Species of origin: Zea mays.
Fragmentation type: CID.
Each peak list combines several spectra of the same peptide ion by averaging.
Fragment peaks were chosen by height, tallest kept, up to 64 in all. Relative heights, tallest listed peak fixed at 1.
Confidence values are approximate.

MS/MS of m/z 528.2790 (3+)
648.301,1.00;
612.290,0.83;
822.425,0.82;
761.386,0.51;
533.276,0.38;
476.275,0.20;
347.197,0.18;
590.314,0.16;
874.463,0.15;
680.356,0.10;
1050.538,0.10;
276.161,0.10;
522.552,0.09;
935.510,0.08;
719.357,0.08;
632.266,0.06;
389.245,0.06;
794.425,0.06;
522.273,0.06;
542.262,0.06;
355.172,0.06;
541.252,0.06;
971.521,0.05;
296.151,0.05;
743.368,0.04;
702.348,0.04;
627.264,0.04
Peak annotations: 276.161 = y2+ | 347.197 = y3+ | 533.276 = y4+ | 648.301 = y5+ | 761.386 = y6+ | 874.463 = y7+ | 971.521 = y8+ | 541.252 = b5+ | 612.290 = b6+ | 355.172 = b7++ | 822.425 = b8+ | 935.510 = b9+ | 1050.538 = b10+ | 743.368 = y6-H2O+ | 719.357 = y13-NH3++ | 794.425 = a8+ | 522.273 = p-H2O+++
ID: KPGEEAPLLDWATR, 0.99
PTMs: none
Monoisotopic mass: 1581.8151 Da
Bond coverage: 8 of 13
Order not shown by the fragments: K1-E5, T13-R14